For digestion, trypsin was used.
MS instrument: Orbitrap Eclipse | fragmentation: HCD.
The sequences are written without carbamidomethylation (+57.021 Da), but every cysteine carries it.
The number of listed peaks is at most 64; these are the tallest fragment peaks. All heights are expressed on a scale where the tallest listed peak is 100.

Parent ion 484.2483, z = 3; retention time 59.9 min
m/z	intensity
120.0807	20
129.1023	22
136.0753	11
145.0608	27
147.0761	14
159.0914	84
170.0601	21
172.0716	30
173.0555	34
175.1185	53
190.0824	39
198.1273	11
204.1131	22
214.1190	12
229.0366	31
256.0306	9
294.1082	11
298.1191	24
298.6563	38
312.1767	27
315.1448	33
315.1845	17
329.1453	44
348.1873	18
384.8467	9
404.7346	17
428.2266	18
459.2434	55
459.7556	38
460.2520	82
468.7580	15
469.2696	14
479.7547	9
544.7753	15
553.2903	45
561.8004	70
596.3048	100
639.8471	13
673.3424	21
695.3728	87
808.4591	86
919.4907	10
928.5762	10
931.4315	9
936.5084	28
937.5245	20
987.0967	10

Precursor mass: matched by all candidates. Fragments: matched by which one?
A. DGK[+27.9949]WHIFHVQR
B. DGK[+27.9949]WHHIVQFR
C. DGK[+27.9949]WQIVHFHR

C; DGK[+27.9949]WQIVHFHR.

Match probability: 90%
Matched peaks: 175.12 y1; 312.18 y2; 459.24 y3; 596.30 y4; 298.66 y4++; 695.37 y5; 348.19 y5++; 808.46 y6; 404.73 y6++; 936.51 y7; 468.76 y7++; 561.80 y8++; 639.85 y9++; 173.06 b2; 329.15 b3; 428.23 b7++; 919.49 y7-NH3; 460.25 y7-NH3++; 553.29 y8-NH3++; 145.06 a2; 214.12 int. GK[+27.9949]; 315.14 int. WQ; 120.08 imm. F; 159.09 imm. W